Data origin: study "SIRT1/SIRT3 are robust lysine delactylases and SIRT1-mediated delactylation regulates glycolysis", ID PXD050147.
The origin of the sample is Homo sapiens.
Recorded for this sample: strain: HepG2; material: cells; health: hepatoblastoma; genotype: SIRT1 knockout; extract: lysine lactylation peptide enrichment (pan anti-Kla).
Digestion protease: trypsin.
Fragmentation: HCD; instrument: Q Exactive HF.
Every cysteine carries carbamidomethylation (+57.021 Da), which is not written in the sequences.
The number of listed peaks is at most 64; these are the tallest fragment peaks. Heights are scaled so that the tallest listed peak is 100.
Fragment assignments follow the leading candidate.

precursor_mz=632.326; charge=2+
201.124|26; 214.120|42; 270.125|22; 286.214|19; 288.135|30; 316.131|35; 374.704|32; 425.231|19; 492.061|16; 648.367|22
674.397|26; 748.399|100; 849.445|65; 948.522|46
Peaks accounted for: 748.399 is y5, 849.445 is y6, 948.522 is y7, 316.131 is b2, 374.704 is y5++, 288.135 is a2, 201.124 is int VT, 425.231 is y6++
Suggested sequence: EWVTPK[Lactyl]EFR, 0.40
Measured neutral mass: 1262.637 Da